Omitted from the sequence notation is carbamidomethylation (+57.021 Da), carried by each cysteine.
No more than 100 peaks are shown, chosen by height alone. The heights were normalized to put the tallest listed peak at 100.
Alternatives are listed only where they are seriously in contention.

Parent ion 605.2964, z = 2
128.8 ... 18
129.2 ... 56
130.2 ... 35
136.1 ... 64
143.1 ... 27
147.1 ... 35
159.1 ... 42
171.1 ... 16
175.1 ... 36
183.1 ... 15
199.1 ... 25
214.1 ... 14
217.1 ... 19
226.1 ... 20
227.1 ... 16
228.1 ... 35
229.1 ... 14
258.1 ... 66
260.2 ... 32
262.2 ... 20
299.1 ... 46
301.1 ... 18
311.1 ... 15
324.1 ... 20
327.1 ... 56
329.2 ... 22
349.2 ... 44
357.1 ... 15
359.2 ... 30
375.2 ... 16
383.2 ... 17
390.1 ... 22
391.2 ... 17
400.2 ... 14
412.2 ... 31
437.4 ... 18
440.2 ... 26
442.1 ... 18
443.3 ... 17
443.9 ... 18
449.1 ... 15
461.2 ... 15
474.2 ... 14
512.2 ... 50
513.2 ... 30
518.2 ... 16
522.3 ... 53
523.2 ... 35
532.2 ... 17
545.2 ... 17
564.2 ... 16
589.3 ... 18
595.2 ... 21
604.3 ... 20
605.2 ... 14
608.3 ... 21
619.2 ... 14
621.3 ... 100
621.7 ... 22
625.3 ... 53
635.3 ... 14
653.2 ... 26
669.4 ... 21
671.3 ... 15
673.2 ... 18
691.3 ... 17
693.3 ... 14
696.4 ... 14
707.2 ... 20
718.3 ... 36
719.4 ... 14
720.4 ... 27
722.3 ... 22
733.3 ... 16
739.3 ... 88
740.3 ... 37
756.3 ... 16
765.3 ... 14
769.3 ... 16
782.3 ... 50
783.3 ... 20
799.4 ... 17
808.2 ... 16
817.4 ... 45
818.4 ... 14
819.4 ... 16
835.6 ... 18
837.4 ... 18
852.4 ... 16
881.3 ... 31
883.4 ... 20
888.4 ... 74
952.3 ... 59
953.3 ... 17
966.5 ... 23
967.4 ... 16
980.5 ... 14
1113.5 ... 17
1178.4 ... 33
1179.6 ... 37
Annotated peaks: 147.1 y(1), 260.2 y(2), 375.2 y(3), 522.3 y(4), 653.2 y(5), 327.1 y(5)^2+, 782.3 y(6), 881.3 y(7), 952.3 y(8), 159.1 b(2), 258.1 b(3), 329.2 b(4), 357.1 y(3)-H2O, 635.3 y(5)-H2O, 765.3 y(6)-NH3, 311.1 b(4)-H2O, 817.4 b(8)-H2O, 301.1 a(4), 783.3 y(6) iso1, 818.4 b(8)-H2O iso1, 953.3 y(8) iso1
Candidates, best first:
1. TGVAVEMM[Oxidation]DLK (95%)
Modified residues: oxidation on M8
Calculated monoisotopic mass: 1208.5781 Da
Protein: Flavin reductase-like, FMN-binding (Tery_0302, Q119P3)
Protein positions: 290-300

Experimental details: Biological source: Trichodesmium erythraeum IMS101. Sample conditions: strain: IMS101. Digested with trypsin. The experiment used Orbitrap Fusion as its mass spectrometer. Fragment m/z values are accurate only to about 0.5.